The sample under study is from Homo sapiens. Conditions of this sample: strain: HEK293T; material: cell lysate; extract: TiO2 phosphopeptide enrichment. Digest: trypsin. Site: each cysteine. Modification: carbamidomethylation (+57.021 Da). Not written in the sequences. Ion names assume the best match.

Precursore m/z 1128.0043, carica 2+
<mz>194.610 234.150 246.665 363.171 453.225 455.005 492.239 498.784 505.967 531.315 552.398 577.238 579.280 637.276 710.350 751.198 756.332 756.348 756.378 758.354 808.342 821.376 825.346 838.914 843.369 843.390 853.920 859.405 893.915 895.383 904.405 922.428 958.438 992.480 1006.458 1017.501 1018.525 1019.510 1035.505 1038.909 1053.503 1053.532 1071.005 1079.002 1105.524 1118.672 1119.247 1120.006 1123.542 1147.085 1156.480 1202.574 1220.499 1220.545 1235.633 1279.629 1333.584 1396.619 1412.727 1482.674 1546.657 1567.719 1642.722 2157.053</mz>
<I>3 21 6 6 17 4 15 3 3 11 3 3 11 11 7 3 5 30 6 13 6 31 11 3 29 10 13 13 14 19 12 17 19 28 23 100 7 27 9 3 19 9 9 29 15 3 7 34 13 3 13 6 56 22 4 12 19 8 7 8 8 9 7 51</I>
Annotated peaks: 756.348 -> y(6); 843.369 -> y(7); 1053.503 -> y(9); 1220.499 -> y(10); 1333.584 -> y(11); 579.280 -> b(5); 821.376 -> b(7); 922.428 -> b(8); 1035.505 -> b(9); 637.276 -> y(5)-H2O; 825.346 -> y(7)-H2O; 1235.633 -> y(11)-H3PO4; 853.920 -> y(15)-H3PO4++; 904.405 -> b(8)-H2O; 1017.501 -> b(9)-H2O; 1079.002 -> precursor-H3PO4++
Candidates, best first:
#1 [-17.0265]-QPLEQNQTIS[+79.9663]PLSTYEESK: 95%
Chemical formula: C94H148N23O39P | Monoisotopic mass: 2254.0042 Da | Mass error: -4.5 ppm | Intensity explained: 42% | Bond coverage: 7 of 18 | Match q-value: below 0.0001 | Source protein: Zinc finger protein 148 (ZNF148, Q9UQR1) | Protein's organism: Homo sapiens | Order not fixed by the main ion series: Q1-Q5, N6-Q7, P11-L12, T14-K19